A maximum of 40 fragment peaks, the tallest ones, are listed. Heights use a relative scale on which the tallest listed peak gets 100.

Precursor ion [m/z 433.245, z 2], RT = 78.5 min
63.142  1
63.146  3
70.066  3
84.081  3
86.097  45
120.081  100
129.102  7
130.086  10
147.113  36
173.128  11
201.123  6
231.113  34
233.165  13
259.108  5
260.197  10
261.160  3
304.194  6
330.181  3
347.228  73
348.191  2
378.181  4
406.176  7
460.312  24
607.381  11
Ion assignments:
120.081,Imm-F
347.228,y3
86.097,Imm-L/I
147.113,y1
231.113,a2
460.312,y4
233.165,internal-FI-CO
607.381,y5
173.128,internal-IS-CO
260.197,y2
130.086,y1-NH3
129.102,y1-H2O
406.176,b3
201.123,internal-IS
304.194,y5^2
259.108,b2
378.181,a3
261.160,internal-FI
84.081,Imm-K-NH3
330.181,internal-FIS-H2O
348.191,internal-FIS
Plausible peptides:
  [Gln->pyro-Glu]-QFFISIK | confident
Molecular formula: C44H64N8O10
Share of listed intensity explained: 98%
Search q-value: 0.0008
From protein: GH18 domain-containing protein (PSYICH_LOCUS14918, A0A9P0D5I4)
Position in protein: 200-206
Protein's organism: Psylliodes chrysocephalus
Observed mass: 864.475 Da
Order not shown by the fragments: Q1-F2

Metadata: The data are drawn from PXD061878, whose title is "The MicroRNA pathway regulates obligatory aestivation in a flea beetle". The biological source of the sample is Psylliodes chrysocephalus. The study asks whether the microRNA pathway regulates obligatory summer dormancy (aestivation) in the cabbage stem flea beetle. Female adults fed dsRNA against Dicer-1 and Drosha, or control dsRNA against GFP, were sampled before aestivation (5 days) and during aestivation (15 days), with controls also at 30 days. Whole-body proteomes were compared by label-free quantification. Recorded for this sample: material: whole body, adult females (pool of 4). Proteins were cut into peptides with trypsin. Recorded with HCD fragmentation (instrument: Q Exactive).